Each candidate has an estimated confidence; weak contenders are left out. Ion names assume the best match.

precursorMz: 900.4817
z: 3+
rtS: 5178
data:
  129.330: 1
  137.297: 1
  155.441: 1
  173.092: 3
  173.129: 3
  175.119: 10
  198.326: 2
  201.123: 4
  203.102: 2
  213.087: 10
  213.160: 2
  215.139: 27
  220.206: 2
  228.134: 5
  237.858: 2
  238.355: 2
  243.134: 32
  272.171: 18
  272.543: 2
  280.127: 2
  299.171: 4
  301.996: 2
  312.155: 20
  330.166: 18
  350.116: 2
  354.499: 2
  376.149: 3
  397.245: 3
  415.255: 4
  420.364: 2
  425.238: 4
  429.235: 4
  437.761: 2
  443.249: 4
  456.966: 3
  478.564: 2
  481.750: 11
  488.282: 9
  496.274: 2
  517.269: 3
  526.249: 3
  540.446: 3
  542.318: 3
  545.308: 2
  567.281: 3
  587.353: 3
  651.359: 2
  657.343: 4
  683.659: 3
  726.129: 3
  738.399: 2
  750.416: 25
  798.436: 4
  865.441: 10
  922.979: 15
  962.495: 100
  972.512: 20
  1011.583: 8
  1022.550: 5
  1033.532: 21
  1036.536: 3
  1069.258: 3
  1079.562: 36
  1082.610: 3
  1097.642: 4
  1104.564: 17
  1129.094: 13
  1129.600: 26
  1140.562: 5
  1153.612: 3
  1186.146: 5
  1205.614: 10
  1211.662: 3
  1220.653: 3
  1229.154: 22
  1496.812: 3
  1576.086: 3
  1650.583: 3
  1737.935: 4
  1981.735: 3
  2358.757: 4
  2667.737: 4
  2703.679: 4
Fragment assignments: 962.50 -> y8; 1079.56 -> y20^2; 243.13 -> b2; 215.14 -> a2; 1129.60 -> y21^2 M+1; 750.42 -> y6; 1229.15 -> y23^2; 1033.53 -> y9; 312.16 -> b3-H2O; 972.51 -> y18^2; 330.17 -> b3; 1104.56 -> y10; 922.98 -> y17^2; 1129.09 -> y21^2; 481.75 -> y8^2; 865.44 -> y7; 213.09 -> int(PD); 175.12 -> y1; 1205.61 -> y11; 488.28 -> y4; 1011.58 -> b9; 415.26 -> a4; 657.34 -> b6; 1737.94 -> b17; 443.25 -> b4; 201.12 -> int(SL); 425.24 -> b4-H2O; 798.44 -> b15^2; 429.24 -> int(ESLV); 376.15 -> int(PDY); 1220.65 -> b11-NH3; 517.27 -> y9^2; 173.13 -> int(SL-CO); 587.35 -> y5; 542.32 -> b5; 173.09 -> int(TA); 738.40 -> b7-H2O; 213.16 -> int(LV)
Leading candidate: LESLVDVVRPESGLTAAPDYVALER (prob. 0.99)
Mass error: +2.0 ppm | Intensity explained: 78% | Bonds covered: 17 of 24

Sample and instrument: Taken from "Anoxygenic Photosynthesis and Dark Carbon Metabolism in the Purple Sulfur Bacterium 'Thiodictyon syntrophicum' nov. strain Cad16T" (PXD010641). Species: Candidatus Thiodictyon syntrophicum str. Cad16. Purple sulfur bacterium str. Cad16T cultures were incubated in dialysis bags in the Lake Cadagno chemocline for three months. Samples were taken during day (light) and night (dark) to compare the proteome by label-free quantitative proteomics. Proteolytic enzyme: trypsin. MS2 spectra: HCD, acquired on Q Exactive.